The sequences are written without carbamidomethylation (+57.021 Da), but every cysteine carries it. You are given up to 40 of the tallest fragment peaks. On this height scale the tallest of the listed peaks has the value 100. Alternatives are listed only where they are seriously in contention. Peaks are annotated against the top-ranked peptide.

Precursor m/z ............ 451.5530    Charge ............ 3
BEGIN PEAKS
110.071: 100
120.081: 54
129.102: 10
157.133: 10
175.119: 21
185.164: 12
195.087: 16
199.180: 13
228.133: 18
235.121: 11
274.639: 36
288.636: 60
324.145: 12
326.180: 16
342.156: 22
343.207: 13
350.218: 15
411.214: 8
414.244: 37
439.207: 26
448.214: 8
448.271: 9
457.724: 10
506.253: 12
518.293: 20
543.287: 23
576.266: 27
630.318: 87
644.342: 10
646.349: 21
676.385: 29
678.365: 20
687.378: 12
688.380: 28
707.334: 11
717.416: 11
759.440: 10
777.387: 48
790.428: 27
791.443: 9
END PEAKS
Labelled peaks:
y1+ +R: 175.12
y3+ +PA: 343.21
y4+ +A: 414.24
y5+ +E: 543.29
y6+ +S: 630.32
y7+ +F: 777.39
y8++ +H: 457.72
y9++ +P: 506.25
b2+ +HG: 195.09
b3+ +F: 342.16
b4+ +P: 439.21
b5+ +H: 576.27
b5++: 288.64
y3-NH3+: 326.18
b3-H2O+: 324.15
a4+: 411.21
imm H: 110.07
imm F: 120.08
Proposed peptide: HGFPHFSEAPAR
ID confidence: confident
Mods: none; Molecular formula: C62H85N19O16; Bond coverage: 9 of 11; Protein: DNA-directed primase/polymerase protein (PRIMPOL, Q96LW4); Protein positions: 214-225; Taxon: Homo sapiens; Measured neutral mass: 1351.637 Da; Residues the ladder does not order: H1-G2, P10-A11

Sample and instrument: Sample source (organism): Homo sapiens. The method of fragmentation was HCD.